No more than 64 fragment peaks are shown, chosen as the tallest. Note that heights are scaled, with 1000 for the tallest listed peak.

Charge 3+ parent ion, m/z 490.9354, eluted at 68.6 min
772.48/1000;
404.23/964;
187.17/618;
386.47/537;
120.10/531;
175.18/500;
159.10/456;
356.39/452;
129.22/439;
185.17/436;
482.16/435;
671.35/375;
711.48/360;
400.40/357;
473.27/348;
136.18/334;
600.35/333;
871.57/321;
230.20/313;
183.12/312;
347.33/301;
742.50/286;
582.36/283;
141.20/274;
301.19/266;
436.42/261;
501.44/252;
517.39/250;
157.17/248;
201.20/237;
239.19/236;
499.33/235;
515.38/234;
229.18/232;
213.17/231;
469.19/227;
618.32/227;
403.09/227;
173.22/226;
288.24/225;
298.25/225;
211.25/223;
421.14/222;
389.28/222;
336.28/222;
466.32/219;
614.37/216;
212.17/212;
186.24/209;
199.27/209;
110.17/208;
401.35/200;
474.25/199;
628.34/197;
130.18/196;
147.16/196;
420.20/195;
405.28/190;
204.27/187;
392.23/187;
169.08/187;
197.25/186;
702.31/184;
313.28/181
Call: not identified

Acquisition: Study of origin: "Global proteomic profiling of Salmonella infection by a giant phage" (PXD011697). Sample source (organism): Salmonella phage SPN3US. Sample details: material: cells; medium: M9CA medium with glucose. Peptides were generated by digestion with trypsin. The instrument in this experiment was Orbitrap Fusion Lumos. Fragment masses are of low resolution, good to about 0.5 m/z.